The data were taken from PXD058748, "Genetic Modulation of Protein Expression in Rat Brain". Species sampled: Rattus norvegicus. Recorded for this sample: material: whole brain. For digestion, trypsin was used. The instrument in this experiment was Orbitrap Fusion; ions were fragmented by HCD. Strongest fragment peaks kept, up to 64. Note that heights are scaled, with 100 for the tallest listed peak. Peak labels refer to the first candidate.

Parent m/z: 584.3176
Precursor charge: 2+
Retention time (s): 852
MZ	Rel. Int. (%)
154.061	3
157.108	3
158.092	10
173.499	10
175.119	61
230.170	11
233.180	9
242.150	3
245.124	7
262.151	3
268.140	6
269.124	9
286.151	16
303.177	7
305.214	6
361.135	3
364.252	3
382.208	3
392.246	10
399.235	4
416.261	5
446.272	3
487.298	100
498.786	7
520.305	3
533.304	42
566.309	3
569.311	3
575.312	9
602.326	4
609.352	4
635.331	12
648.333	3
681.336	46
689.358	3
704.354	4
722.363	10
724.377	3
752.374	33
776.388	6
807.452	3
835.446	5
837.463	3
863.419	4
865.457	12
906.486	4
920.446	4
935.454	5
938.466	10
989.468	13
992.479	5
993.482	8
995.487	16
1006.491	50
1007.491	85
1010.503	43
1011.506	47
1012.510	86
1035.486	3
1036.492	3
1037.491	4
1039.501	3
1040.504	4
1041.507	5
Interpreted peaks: 175.119 y1; 303.177 y2; 416.261 y3; 487.298 y4; 602.326 y5; 689.358 y6; 776.388 y7; 392.246 b1; 566.309 b3; 681.336 b4; 752.374 b5; 865.457 b6; 157.108 y1-H2O; 158.092 y1-NH3; 286.151 y2-NH3; 399.235 y3-NH3; 364.252 a1; 724.377 a5; 837.463 a6; 575.312 parent-H2O^2; 361.135 internal SSDA; 305.214 cleaved tag
Match: [+304.2071]-SSSDALQR
ID confidence: high, 99%
Molecular formula: C41[13C]7H83N13[15N]2O18
Share of listed intensity explained: 38%
Bond coverage: 7 of 7
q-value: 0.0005
Source protein: Serine incorporator 5 (Serinc5, Q63175)
Location: 335-342
Organism: Rattus norvegicus